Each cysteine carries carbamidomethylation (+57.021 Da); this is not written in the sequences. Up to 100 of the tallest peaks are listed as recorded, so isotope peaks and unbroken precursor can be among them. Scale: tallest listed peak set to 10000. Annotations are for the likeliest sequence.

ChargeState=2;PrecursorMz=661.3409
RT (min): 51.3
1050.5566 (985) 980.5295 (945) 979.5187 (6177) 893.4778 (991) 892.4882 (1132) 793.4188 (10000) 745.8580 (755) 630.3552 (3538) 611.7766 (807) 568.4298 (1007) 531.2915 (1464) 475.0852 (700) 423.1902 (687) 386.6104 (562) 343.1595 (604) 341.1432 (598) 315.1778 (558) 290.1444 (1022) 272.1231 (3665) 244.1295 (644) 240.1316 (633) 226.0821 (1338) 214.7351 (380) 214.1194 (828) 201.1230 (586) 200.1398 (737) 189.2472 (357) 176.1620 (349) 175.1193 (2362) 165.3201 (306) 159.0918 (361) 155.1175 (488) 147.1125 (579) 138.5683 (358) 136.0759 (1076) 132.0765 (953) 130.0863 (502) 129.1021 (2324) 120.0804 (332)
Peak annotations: 175.1193 -> y1; 290.1444 -> y2; 531.2915 -> y4; 630.3552 -> y5; 793.4188 -> y6; 892.4882 -> y7; 979.5187 -> y8; 1050.5566 -> y9; 272.1231 -> b3; 343.1595 -> b4; 244.1295 -> a3; 136.0759 -> immonium Y; 980.5295 -> y8 iso1
Top candidate: GDVASVYVQIDR
Confidence in the match: 99%
Next best: -
PTMs: none | Error: -0.1 ppm | Matched intensity: 65% | Cleavages seen: 8 of 11 | From protein: Translocation protein SEC63, putative (PF3D7_1318800, Q8IEC8) | Residues: 466-477 | Organism: Plasmodium falciparum | Neutral mass: 1320.667 Da | Order not shown by the fragments: G1-V3, Q9-I10

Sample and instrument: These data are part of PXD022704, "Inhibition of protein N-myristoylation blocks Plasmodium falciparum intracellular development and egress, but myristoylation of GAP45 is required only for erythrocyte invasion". The sample material stems from Plasmodium falciparum 3D7. Saponin-lysed parasites; YnMyr-labelled proteins clicked to AzTB biotin, neutravidin-enriched, reduced, alkylated, on-bead trypsin digested, StageTip desalted; nanoLC C18 50 cm, Q Exactive DDA HCD, label-free quantification. Sample conditions: strain: 3D7; material: schizont-stage parasites (saponin-lysed infected erythrocytes); treatment: vehicle (DMSO); time: 11 hours labelling, 34 to 45 hours post-invasion; medium: RPMI 1640 with Albumax II; extract: YnMyr-labelled proteins, neutravidin enriched. Proteins were cut into peptides with trypsin. The peptides were measured on Q Exactive.